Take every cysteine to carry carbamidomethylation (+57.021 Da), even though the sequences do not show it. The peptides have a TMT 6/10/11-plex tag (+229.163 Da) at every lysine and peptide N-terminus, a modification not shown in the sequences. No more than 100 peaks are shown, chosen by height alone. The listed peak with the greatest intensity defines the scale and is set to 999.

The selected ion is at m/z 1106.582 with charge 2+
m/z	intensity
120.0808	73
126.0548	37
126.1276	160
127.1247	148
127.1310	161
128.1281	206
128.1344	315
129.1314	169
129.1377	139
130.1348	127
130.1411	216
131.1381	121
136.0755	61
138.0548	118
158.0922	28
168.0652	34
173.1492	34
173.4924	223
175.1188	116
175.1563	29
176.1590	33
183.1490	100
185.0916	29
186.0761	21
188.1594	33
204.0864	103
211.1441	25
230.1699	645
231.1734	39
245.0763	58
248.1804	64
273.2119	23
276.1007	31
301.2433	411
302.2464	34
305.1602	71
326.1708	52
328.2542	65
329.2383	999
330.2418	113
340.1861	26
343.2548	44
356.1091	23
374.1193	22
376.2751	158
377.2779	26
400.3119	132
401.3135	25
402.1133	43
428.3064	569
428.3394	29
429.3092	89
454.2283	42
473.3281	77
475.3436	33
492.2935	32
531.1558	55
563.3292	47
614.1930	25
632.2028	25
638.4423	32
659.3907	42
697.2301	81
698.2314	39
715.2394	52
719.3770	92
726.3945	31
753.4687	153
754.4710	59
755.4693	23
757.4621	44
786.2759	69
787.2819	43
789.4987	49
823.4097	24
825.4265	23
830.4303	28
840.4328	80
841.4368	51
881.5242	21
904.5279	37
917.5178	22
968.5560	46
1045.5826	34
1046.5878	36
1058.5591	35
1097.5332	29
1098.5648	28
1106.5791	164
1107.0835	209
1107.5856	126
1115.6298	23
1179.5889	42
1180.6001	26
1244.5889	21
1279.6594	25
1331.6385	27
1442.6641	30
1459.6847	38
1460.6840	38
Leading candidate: VVPLDQSFQENYAGIFR [confident, 99%]
PTMs: only the fixed ones | Molecular formula: C99[13C]4H155N24[15N]O29 | Calculated mass: 2211.1527 Da | Intensity explained: 74% | Cleavages seen: 12 of 16 | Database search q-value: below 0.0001 | Measured neutral mass: 2211.149 Da | Residues whose order the peaks leave open: P3-L4, Q9-E10, G14-F16
Assignments: F immonium 120.0808 | reporter ion 126.1276 | reporter ion 127.1247 | reporter ion 127.1310 | reporter ion 128.1281 | reporter ion 128.1344 | reporter ion 129.1314 | reporter ion 129.1377 | reporter ion 130.1348 | reporter ion 130.1411 | reporter ion 131.1381 | Y immonium 136.0755 | y1-NH3 158.0922 | y1 175.1188 | internal PL-CO 183.1490 | internal PL 211.1441 | tag ion 230.1699 | tag ion M+1 231.1734 | a1 301.2433 | a1 M+1 302.2464 | y2-NH3 305.1602 | internal PLD 326.1708 | b1 329.2383 | b1 M+1 330.2418 | a2 400.3119 | a2 M+1 401.3135 | b2 428.3064 | b2 M+1 429.3092 | internal PLDQ 454.2283 | y4 492.2935 | y5 563.3292 | b4 638.4423 | y6 726.3945 | b5 753.4687 | b5 M+1 754.4710 | b5 M+2 755.4693 | y7-NH3 823.4097 | y7 840.4328 | y7 M+1 841.4368 | b6 881.5242 | b7 968.5560 | y9 1097.5332 | p^2 1106.5791 | p^2 M+1 1107.0835 | p^2 M+2 1107.5856 | b8 1115.6298 | y10 1244.5889 | y11 1331.6385 | y12-NH3 1442.6641 | y12 1459.6847 | y12 M+1 1460.6840

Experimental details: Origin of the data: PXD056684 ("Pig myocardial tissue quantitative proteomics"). Material from Sus scrofa domesticus was analysed. Recorded for this sample: strain: Large White; material: myocardial tissue. Digestion enzyme: trypsin. Data were collected with HCD fragmentation on Orbitrap Fusion.